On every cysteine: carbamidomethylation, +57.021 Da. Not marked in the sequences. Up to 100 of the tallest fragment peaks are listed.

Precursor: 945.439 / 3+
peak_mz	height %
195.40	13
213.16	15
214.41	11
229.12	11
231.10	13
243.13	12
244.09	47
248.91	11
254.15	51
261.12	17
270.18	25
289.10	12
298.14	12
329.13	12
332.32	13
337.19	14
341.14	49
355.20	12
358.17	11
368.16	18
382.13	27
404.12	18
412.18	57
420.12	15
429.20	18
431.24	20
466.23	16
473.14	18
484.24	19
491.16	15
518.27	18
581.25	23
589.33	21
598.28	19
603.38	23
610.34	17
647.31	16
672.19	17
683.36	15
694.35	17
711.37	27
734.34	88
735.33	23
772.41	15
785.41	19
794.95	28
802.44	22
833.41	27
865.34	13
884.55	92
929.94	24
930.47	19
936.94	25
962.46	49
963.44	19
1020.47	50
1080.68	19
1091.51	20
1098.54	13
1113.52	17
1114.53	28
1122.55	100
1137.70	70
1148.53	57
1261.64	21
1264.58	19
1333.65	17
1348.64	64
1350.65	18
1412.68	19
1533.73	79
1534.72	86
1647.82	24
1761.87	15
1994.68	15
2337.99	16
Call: DGACSVPGVTENLGQSLWEVSESHFK with an M+1 precursor
Est. probability: 90%
Modifications: only the fixed ones; Theoretical neutral mass: 2832.3025 Da; Explained intensity: 43%; Measured neutral mass: 2833.295 Da (M+1 peak)
Explained peaks:
- 244.09: b3
- 254.15: int VPG
- 289.10: int GAC
- 355.20: int PGVT
- 404.12: b4
- 431.24: y3
- 473.14: b5-H2O
- 484.24: int PGVTE
- 491.16: b5
- 518.27: y4
- 598.28: int PGVTEN
- 647.31: y5
- 734.34: y6
- 833.41: y7
- 936.94: y16-NH3++
- 962.46: y8
- 1122.55: y20++
- 1148.53: y9
- 1261.64: y10
- 1348.64: y11
- 1350.65: y25-H2O++
- 1533.73: y13
- 1534.72: y13 isotope

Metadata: Origin (species): Homo sapiens. Sample conditions: clinical group: rheumatoid arthritis; material: CD56+ NK cells; treatment: tocilizumab; time: 4 months; method: LC-MS/MS Q Exactive. The enzyme used for digestion was trypsin. The technique used to fragment the peptides was HCD.